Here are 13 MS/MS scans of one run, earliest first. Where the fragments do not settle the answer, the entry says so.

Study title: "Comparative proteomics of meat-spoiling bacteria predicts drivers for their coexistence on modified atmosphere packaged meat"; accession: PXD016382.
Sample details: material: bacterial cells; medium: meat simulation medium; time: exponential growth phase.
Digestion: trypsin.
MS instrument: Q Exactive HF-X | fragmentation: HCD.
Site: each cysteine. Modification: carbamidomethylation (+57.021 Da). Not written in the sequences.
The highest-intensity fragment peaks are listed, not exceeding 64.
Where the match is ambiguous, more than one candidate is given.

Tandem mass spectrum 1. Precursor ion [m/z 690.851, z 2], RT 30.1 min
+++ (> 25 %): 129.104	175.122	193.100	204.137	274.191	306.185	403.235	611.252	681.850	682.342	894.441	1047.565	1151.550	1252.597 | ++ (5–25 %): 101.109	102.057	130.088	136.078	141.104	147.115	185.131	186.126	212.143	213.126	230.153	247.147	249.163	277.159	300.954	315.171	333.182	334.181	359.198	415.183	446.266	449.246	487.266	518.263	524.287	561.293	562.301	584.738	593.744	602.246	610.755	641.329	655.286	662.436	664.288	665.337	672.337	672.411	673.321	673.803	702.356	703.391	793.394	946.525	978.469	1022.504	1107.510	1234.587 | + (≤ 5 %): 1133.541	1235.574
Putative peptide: KTEQTQFDEVR [secure]
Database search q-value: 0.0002
Peak identities: 101.109 a1+, 102.057 immonium E, 175.122 y1+, 212.143 b2-H2O+, 213.126 b2-NH3+, 230.153 b2+, 274.191 y2+, 359.198 b3+, 403.235 y3+, 518.263 y4+, 665.337 y5+, 681.850 parent-H2O++, 682.342 parent-NH3++, 793.394 y6+, 894.441 y7+, 978.469 b8+, 1022.504 y8+, 1107.510 b9+, 1133.541 y9-H2O+, 1151.550 y9+, 1234.587 y10-H2O+, 1235.574 y10-NH3+, 1252.597 y10+

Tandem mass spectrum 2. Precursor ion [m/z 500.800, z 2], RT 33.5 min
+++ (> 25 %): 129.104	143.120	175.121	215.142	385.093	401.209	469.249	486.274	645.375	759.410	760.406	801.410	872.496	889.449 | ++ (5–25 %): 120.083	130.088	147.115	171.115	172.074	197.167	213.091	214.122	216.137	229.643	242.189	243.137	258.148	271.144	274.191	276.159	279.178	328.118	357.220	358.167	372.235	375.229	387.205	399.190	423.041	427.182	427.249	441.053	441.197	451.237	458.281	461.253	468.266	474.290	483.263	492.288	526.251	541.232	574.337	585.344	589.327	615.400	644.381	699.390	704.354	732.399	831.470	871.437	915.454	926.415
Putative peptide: KIDGIAEVR [probable]
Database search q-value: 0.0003
Peak identities: 175.121 y1+, 242.189 b2+, 274.191 y2+, 357.220 b3+, 492.288 parent-NH3++, 644.381 y6+, 759.410 y7+, 872.496 y8+
Probably co-isolated: IEDALNATR (2+, m/z 501.77): 243.137 b2+, 358.167 b3+, 461.253 y4+, 574.337 y5+, 645.375 y6+, 760.406 y7+, 889.449 y8+

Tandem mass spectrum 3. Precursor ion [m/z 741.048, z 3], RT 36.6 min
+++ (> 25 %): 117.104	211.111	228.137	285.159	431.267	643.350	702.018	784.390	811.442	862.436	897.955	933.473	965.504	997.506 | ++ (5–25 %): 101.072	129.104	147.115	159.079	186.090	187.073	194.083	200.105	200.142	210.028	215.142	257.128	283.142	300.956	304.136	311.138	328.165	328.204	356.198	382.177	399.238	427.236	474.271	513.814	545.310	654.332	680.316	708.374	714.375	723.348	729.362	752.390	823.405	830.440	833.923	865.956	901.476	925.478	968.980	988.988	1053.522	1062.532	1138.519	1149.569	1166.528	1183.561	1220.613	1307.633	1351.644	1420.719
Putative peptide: VQGAAAGVM[+15.9949]ISASHNPAPDNGIK [secure]
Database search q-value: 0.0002
Peak identities: 101.072 immonium Q, 129.104 y1-H2O+, 147.115 y1+, 159.079 int. SA, 186.090 int. QG, 200.105 int. GAA, 200.142 a2+, 211.111 b2-NH3+, 228.137 b2+, 257.128 int. QGA, 283.142 int. NPA, 285.159 b3+, 304.136 int. GVM[+15.9949], 328.165 int. QGAA, 328.204 a4+, 356.198 b4+, 399.238 a5+, 427.236 b5+, 431.267 y4+, 643.350 y6+, 654.332 y13++, 714.375 y7+, 752.390 y15-CH4SO++, 784.390 y15++, 811.442 y8+, 830.440 y17-CH4SO++, 833.923 y16++, 862.436 y17++, 865.956 y18-CH4SO++, 897.955 y18++, 901.476 y19-CH4SO++, 925.478 y9+, 933.473 y19++, 965.504 y21-CH4SO++, 968.980 y20++, 988.988 y21-NH3++, 997.506 y21++, 1062.532 y10+, 1149.569 y11+, 1220.613 y12+, 1307.633 y13+, 1420.719 y14+

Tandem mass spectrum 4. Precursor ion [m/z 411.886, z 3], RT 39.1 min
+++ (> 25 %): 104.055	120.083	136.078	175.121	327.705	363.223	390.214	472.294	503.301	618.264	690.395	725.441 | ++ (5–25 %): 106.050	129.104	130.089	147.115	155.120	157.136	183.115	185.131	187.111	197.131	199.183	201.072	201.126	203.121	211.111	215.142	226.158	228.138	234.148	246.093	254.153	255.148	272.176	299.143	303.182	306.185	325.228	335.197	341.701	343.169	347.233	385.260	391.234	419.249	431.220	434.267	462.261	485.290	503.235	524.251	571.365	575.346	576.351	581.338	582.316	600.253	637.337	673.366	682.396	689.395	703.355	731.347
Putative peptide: KMDAGDILSQR [secure]
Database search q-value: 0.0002
Peak identities: 104.055 immonium M, 175.121 y1+, 303.182 y2+, 390.214 y3+, 485.290 y4-H2O+, 503.235 b5+, 503.301 y4+, 600.253 b6-H2O+, 618.264 b6+, 703.355 a7+, 731.347 b7+

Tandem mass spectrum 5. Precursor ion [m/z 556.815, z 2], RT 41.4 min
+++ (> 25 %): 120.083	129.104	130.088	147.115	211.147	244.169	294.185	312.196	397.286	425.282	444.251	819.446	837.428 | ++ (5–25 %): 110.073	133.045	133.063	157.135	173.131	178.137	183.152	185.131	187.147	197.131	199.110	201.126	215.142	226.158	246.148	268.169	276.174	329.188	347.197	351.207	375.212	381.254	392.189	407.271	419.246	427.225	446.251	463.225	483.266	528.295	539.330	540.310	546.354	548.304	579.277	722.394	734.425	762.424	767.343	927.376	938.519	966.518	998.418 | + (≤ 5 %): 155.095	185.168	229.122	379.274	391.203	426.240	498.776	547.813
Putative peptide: RYLLSEGFK [probable]
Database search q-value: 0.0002
Peak identities: 120.083 immonium F, 129.104 y1-H2O+, 130.088 y1-NH3+, 147.115 y1+, 276.174 y2-H2O+, 294.185 y2+, 351.207 y3+, 463.225 y4-NH3+, 547.813 parent-H2O++, 548.304 parent-NH3++, 734.425 a6+, 762.424 b6+, 819.446 b7+, 938.519 y8-H2O+, 966.518 b8+
Probably co-isolated: IACGMCPFR (2+, m/z 556.25): 185.131 b2+, 419.246 y3+, 579.277 y4+, 767.343 y6+, 927.376 y7+, 998.418 y8+

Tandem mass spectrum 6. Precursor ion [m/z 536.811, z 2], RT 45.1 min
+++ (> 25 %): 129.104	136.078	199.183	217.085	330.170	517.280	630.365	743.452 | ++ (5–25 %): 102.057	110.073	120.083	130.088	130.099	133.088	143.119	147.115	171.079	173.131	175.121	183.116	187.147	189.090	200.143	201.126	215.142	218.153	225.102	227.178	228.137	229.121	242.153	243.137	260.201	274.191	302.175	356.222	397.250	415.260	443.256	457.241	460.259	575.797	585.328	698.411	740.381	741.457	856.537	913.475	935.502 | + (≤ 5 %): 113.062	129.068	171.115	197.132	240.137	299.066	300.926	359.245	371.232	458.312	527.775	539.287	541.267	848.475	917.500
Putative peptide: TDLIIGGEVR [secure]
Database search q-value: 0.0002
Peak identities: 102.057 immonium E, 143.119 int. IG-CO, 171.115 int. IG, 175.121 y1+, 189.090 a2+, 199.183 int. LI-CO, 201.126 int. DL-CO, 217.085 b2+, 227.178 int. LI, 228.137 int. IGG, 229.121 int. DL, 274.191 y2+, 302.175 a3+, 330.170 b3+, 415.260 a4+, 443.256 b4+, 460.259 y4+, 517.280 y5+, 630.365 y6+, 743.452 y7+, 856.537 y8+

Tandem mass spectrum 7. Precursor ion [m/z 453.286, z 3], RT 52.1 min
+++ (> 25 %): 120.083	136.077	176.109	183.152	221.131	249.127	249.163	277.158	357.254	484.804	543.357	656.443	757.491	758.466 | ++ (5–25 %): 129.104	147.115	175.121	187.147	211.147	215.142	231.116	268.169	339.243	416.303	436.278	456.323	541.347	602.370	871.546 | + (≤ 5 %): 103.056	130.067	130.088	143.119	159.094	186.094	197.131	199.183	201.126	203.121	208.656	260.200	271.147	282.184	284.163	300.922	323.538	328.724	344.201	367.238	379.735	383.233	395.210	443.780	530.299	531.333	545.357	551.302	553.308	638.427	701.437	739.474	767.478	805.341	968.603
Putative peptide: YIIPLGVADIKR [secure]
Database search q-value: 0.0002
Peak identities: 136.077 immonium Y, 175.121 y1+, 208.656 y3++, 249.163 a2+, 268.169 int. PLG, 277.158 b2+, 323.538 y9+++, 367.238 int. PLGV, 379.735 y7++, 416.303 y3+, 436.278 y8++, 484.804 y9++, 531.333 y4+, 541.347 y10++, 553.308 int. PLGVAD, 602.370 y5+, 701.437 y6+, 758.466 y7+, 871.546 y8+, 968.603 y9+
Probably co-isolated: FTISVPLK (2+, m/z 452.79): 147.115 y1+, 249.127 b2+, 260.200 y2+, 357.254 y3+, 456.323 y4+, 543.357 y5+, 656.443 y6+, 757.491 y7+

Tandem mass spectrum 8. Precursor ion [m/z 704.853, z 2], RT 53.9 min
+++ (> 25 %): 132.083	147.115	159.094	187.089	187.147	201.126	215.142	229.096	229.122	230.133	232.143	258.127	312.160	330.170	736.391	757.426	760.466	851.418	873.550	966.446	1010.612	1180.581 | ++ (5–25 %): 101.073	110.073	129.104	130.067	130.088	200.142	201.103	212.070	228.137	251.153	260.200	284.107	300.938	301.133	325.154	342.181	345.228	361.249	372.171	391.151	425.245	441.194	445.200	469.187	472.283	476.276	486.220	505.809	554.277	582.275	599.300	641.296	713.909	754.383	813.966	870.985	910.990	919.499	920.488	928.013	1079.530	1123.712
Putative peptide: DITLDDPYMIGR [secure]
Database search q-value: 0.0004
Peak identities: 201.126 a2+, 229.122 b2+, 232.143 y2+, 312.160 b3-H2O+, 330.170 b3+, 345.228 y3+, 425.245 b4-H2O+, 445.200 int. TLDD, 476.276 y4+, 582.275 y10-NH3++, 736.391 y6+, 851.418 y7+, 966.446 y8+, 1079.530 y9+, 1180.581 y10+
Probably co-isolated: AWNNLSSDTIHIGQTLTIK (3+, m/z 704.72): 147.115 y1+, 258.127 b2+, 260.200 y2+, 361.249 y3+, 372.171 b3+, 599.300 b5+, 760.466 y7+, 873.550 y8+, 1010.612 y9+

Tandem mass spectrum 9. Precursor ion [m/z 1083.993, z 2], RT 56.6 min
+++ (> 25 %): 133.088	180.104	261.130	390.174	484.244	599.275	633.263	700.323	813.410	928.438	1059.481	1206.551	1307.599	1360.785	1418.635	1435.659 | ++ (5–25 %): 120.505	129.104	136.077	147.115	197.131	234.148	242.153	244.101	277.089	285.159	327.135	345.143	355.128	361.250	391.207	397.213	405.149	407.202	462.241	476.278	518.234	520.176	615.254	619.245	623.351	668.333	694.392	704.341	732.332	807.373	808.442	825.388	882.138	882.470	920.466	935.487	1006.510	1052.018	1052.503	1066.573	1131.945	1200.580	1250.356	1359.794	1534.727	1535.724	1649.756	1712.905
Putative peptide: IM[+15.9949]EQDVQTFMDLTDSYSK [secure]
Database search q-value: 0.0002
Peak identities: 129.104 y1-H2O+, 136.077 immonium Y, 147.115 y1+, 197.131 b2-CH4SO+, 234.148 y2+, 261.130 b2+, 277.089 int. M[+15.9949]E, 390.174 b3+, 397.213 y3+, 405.149 int. M[+15.9949]EQ, 484.244 y4+, 518.234 b4+, 520.176 int. M[+15.9949]EQD, 599.275 y5+, 615.254 b5-H2O+, 633.263 b5+, 668.333 b6-CH4SO+, 700.323 y6+, 704.341 a6+, 732.332 b6+, 813.410 y7+, 825.388 y14++, 928.438 y8+, 1059.481 y9+, 1206.551 y10+, 1307.599 y11+, 1418.635 y12-NH3+, 1435.659 y12+, 1534.727 y13+, 1535.724 y13+ M+1, 1649.756 y14+

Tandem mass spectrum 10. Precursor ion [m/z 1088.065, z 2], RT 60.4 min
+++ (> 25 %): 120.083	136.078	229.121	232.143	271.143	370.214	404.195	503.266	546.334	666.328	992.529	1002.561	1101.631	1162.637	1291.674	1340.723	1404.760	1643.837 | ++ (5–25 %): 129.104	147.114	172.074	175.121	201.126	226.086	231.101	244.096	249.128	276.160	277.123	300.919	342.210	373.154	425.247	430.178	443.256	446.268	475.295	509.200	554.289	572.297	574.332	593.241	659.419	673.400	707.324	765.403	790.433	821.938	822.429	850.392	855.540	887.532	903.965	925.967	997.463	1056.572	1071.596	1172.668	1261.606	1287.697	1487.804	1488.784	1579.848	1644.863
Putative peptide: GNVVYPEM[+15.9949]LVEHFGLDALR [uncertain]; or PSVSIQEAMDKQLTADRER via the M+1 peak [outside chance]
Peak identities (top candidate): 120.083 immonium F, 136.078 immonium Y, 172.074 b2+, 175.121 y1+, 271.143 b3+, 342.210 y3-NH3+, 370.214 b4+

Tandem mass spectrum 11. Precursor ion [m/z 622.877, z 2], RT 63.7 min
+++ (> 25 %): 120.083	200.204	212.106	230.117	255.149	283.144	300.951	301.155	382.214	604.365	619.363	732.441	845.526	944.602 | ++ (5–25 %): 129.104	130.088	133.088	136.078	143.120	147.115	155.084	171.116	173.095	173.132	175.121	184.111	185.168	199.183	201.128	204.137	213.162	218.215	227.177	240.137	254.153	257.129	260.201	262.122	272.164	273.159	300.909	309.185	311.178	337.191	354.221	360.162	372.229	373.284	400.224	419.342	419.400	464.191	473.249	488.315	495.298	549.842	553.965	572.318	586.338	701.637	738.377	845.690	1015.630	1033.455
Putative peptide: AGTAVLLMDILK [secure]
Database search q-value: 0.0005
Peak identities: 129.104 y1-H2O+, 130.088 y1-NH3+, 143.120 int. AV-CO, 147.115 y1+, 155.084 int. TA-H2O, 171.116 int. AV, 173.095 int. TA, 185.168 int. VL-CO, 199.183 int. LL-CO, 212.106 b3-H2O+, 213.162 int. VL, 227.177 int. LL, 230.117 b3+, 254.153 int. TAV-H2O, 260.201 y2+, 272.164 int. TAV, 273.159 a4+, 283.144 b4-H2O+, 301.155 b4+, 360.162 int. LMD, 372.229 a5+, 373.284 y3+, 382.214 b5-H2O+, 400.224 b5+, 473.249 int. LLMD, 488.315 y4+, 495.298 b6-H2O+, 549.842 y10-H2O++, 619.363 y5+, 732.441 y6+, 845.526 y7+, 944.602 y8+, 1015.630 y9+

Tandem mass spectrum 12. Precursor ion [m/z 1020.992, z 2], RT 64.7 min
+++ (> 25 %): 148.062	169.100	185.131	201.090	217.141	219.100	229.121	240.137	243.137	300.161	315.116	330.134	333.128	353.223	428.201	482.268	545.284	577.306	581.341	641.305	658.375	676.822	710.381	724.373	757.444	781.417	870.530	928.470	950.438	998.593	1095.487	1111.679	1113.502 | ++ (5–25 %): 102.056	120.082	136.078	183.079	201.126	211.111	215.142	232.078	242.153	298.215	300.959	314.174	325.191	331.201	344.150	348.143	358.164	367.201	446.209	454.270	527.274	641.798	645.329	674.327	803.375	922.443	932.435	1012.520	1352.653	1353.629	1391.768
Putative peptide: CATIVEEFYPAALEVEAE [secure]
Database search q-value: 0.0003
Peak identities: 102.056 immonium E, 120.082 immonium F, 136.078 immonium Y, 148.062 y1+, 201.090 y2-H2O+, 219.100 y2+, 232.078 b2+, 240.137 int. PAA, 300.161 int. VEA, 314.174 int. ALE, 315.116 b3-H2O+, 330.134 y3-H2O+, 333.128 b3+, 348.143 y3+, 353.223 int. PAAL, 358.164 int. VEE, 428.201 b4-H2O+, 446.209 b4+, 482.268 int. PAALE, 527.274 b5-H2O+, 545.284 b5+, 674.327 b6+, 803.375 b7+, 922.443 a8+, 928.470 y9+, 932.435 b8-H2O+, 950.438 b8+, 1095.487 b9-H2O+, 1113.502 b9+, 1352.653 b12+

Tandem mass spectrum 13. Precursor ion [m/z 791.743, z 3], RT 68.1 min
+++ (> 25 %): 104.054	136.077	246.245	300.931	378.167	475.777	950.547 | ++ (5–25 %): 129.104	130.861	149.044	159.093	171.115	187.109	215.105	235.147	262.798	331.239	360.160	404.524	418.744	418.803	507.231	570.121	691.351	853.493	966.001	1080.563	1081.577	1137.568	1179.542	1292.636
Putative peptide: VDYVDGEKWSLMPFDFLALK [probable]
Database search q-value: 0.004
Peak identities: 104.054 immonium M, 129.104 y1-H2O+, 136.077 immonium Y, 159.093 immonium W, 187.109 a2+, 215.105 b2+, 331.239 y3+, 360.160 b3-H2O+, 378.167 b3+, 418.744 y7-NH3++, 475.777 y8++, 507.231 int. PFDF, 691.351 int. PFDFLA, 853.493 y7+, 950.547 y8+, 1081.577 y9+, 1137.568 y19++, 1179.542 b10+, 1292.636 b11+